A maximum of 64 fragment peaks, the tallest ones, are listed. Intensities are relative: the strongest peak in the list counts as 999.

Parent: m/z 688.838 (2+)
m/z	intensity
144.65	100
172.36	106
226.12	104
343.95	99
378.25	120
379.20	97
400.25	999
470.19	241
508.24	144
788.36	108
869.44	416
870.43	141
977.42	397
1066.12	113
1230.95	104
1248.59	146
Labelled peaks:
- int PQ, 226.12
- b3, 379.20
- y4, 400.25
- int PQED, 470.19
- b4, 508.24
- y8, 869.44
- b8, 977.42
- y11, 1248.59
Interpretation: KSYEPQEDPGVK
Confidence: 0.90
Mods: none | Formula: C60H93N15O22 | Calculated mass: 1375.6620 Da | Backbone bonds with an ion: 4 of 11 | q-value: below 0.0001 | Protein match: Transaldolase (Taldo1, Q93092) | Protein positions: 204-215 | Organism: Mus musculus | Measured neutral mass: 1375.661 Da | Order not fixed by the main ion series: S2-Y3, P5-D8, P9-K12

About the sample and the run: Source organism: Mus musculus. For digestion, trypsin was used. Mass spectrometer: Orbitrap Exploris 480. Fragmentation method: HCD.